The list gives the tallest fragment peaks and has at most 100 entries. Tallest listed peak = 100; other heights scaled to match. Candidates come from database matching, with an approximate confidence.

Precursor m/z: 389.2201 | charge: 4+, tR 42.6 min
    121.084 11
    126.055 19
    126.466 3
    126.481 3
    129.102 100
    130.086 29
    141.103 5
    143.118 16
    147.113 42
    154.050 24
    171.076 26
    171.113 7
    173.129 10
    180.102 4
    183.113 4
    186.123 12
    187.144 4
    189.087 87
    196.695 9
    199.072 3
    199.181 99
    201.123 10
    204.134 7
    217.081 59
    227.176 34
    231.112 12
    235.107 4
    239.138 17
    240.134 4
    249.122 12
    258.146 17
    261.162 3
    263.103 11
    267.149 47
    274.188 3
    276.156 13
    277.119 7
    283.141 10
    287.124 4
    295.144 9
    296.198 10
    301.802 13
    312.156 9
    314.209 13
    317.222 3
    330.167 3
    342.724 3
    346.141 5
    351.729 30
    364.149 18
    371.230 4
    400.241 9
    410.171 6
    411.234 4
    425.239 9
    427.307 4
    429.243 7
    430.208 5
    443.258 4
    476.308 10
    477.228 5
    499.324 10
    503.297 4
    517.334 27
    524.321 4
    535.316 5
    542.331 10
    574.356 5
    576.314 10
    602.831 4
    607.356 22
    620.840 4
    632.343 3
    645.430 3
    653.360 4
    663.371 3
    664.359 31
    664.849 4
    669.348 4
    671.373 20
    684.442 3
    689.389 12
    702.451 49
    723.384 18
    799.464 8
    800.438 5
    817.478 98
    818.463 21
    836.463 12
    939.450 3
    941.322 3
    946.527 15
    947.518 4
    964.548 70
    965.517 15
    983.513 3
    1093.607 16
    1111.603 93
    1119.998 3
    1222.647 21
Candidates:
#1 LLSEFFDGKKLEK - secure
Elemental formula: C73H116N16O21 | Theoretical neutral mass: 1552.8501 Da | Intensity explained: 72% | Bond coverage: 10 of 12 | Protein match: non-chaperonin molecular chaperone ATPase (SMACR_04972, A0A8S8ZGD3) | Residues: 438-450 | Organism: Sordaria macrospora | Order not shown by the fragments: K10-L11
Matched peaks: 147.113 y1; 276.156 y2; 517.334 y4; 645.430 y5; 702.451 y6; 351.729 y6++; 817.478 y7; 964.548 y8; 1111.603 y9; 620.840 y10++; 227.176 b2; 314.209 b3; 129.102 y1-H2O; 130.086 y1-NH3; 258.146 y2-H2O; 371.230 y3-H2O; 499.324 y4-H2O; 684.442 y6-H2O; 342.724 y6-H2O++; 799.464 y7-H2O; 400.241 y7-H2O++; 946.527 y8-H2O; 947.518 y8-NH3; 1093.607 y9-H2O; 1222.647 y10-H2O; 296.198 b3-H2O; 425.239 b4-H2O; 199.181 a2; 173.129 LS-CO internal; 183.113 LS-H2O internal; 186.123 GK internal; 189.087 SE-CO internal; 199.072 SE-H2O internal; 201.123 LS internal; 217.081 SE internal; 235.107 FD-CO internal; 249.122 EF-CO internal; 263.103 FD internal; 267.149 FF-CO internal; 277.119 EF internal; 295.144 FF internal; 312.156 LSE-H2O internal; 330.167 LSE internal; 346.141 SEF-H2O internal; 364.149 SEF internal; 410.171 FFD internal; 427.307 GKKL internal; 429.243 DGKK internal

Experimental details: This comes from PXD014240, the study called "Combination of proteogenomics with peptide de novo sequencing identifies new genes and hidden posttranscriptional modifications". In terms of species, the sample is from Sordaria macrospora. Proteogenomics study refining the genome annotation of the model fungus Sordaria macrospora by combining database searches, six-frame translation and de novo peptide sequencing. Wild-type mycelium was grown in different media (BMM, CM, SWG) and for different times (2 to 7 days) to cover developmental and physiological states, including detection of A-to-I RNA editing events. Conditions of this sample: strain: R19027 (wild type); genotype: wild type; genome: PRJNA391581; material: mycelium; time: 7 days; medium: BMM liquid medium; method: trypsin digestion, pH 8. The proteins had been digested by trypsin.